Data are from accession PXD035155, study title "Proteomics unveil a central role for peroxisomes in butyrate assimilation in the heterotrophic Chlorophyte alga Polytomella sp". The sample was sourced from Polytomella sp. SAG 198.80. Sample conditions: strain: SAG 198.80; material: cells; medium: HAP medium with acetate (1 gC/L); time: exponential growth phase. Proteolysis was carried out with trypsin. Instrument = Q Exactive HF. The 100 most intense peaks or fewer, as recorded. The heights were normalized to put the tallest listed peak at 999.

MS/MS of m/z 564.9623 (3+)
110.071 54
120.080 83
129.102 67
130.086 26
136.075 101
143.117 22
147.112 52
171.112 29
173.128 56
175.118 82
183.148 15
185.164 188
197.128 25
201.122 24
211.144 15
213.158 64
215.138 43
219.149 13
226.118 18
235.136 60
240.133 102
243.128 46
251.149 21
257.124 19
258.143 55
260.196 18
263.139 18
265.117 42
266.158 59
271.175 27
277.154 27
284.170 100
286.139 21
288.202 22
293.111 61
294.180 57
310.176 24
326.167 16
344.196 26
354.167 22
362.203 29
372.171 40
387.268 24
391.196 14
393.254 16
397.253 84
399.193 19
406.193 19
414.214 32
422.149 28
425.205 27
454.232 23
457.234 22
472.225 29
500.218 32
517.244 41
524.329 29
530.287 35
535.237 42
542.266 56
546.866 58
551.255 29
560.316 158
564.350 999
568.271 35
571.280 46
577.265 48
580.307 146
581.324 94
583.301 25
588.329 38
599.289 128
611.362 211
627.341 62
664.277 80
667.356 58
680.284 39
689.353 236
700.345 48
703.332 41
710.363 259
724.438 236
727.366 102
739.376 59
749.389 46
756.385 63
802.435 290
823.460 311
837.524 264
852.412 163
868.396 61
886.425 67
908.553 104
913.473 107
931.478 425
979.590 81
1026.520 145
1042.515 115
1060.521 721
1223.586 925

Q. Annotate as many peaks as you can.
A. 147.112 [y1 +K], 284.170 [y2 +H], 397.253 [y3 +L], 560.316 [y4 +Y], 689.353 [y5 +E], 802.435 [y6 +L], 931.478 [y7 +E], 1060.521 [y8 +E], 1223.586 [y9 +Y], 213.158 [b2 +LV], 129.102 [y1-H2O], 130.086 [y1-NH3], 266.158 [y2-H2O], 913.473 [y7-H2O], 457.234 [y7-H2O 2+], 1042.515 [y8-H2O], 185.164 [a2], 143.117 [int. VA-CO], 171.112 [int. VA], 240.133 [int. VAS-H2O], 251.149 [int. LH], 258.143 [int. VAS], 263.139 [int. VY], 265.117 [int. YE-CO], 277.154 [int. YL], 293.111 [int. YE], 372.171 [int. EEL], 406.193 [int. LEY], 422.149 [int. YEE], 535.237 [int. YEEL], 110.071 [H immonium], 136.075 [Y immonium]

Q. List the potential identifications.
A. LVASVYEELEYLHK
Probability: 99%

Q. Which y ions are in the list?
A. y1, y2, y3, y4, y5, y6, y7, y8 and y9.

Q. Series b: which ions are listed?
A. b2.

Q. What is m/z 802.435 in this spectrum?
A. The ion y6 accounts for m/z 802.435: the last 6 residues (LEYLHK), charge 1+.

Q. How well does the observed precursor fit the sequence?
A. The error is -7.1 ppm, given a calculated m/z of 564.9663.